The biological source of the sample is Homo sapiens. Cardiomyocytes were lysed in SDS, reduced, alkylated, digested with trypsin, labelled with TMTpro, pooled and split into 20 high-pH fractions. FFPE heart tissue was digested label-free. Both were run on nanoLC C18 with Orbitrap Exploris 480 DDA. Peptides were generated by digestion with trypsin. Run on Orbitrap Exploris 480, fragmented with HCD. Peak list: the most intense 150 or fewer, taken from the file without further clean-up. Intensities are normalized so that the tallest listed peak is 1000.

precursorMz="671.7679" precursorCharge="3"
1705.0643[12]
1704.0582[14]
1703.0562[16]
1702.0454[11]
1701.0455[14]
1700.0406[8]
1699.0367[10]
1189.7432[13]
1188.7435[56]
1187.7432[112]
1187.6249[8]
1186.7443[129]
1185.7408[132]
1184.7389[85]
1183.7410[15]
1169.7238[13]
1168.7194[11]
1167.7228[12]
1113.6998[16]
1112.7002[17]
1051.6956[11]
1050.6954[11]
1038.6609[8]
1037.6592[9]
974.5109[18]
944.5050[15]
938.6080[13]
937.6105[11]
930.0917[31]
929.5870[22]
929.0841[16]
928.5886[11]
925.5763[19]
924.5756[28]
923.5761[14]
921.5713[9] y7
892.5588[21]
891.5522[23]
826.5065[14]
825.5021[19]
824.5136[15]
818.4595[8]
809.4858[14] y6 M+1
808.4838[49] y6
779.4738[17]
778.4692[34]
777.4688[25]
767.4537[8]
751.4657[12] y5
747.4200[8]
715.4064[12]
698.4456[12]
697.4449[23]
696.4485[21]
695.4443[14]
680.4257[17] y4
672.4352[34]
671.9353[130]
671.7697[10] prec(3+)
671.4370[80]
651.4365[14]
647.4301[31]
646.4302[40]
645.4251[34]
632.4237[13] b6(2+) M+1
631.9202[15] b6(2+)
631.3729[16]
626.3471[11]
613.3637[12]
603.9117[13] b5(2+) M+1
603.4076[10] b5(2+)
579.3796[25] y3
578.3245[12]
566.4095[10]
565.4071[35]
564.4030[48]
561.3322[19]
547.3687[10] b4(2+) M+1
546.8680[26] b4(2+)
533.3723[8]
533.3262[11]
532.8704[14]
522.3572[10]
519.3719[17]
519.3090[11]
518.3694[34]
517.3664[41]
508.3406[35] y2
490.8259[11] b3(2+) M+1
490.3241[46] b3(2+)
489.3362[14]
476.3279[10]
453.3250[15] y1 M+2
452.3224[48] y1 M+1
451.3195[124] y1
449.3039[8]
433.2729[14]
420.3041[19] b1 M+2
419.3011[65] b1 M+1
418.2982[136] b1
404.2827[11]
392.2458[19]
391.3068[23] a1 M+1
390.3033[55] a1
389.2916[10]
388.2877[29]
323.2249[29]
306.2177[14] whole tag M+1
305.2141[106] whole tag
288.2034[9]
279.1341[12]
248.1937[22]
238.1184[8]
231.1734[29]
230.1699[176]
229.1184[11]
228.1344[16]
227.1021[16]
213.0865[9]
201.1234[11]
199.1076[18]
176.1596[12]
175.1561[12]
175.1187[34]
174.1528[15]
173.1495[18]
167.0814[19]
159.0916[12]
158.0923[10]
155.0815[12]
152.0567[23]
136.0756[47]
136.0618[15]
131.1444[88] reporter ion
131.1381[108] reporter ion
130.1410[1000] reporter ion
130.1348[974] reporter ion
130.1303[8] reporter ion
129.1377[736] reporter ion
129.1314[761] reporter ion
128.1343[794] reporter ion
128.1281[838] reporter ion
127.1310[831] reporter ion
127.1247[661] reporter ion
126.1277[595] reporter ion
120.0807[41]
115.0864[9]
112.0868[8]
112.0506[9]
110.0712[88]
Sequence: (tmtpro)-LK(tmtpro)ELIGATAGK(tmtpro)
P(correct): 99%
Modified residues: a TMTpro tag on the N-terminus, a TMTpro tag on K2 and a TMTpro tag on K11
Elemental formula: C73[13C]21H164N16[15N]6O24
Matched intensity: 75%
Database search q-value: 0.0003
Order not fixed by the main ion series: K2-E3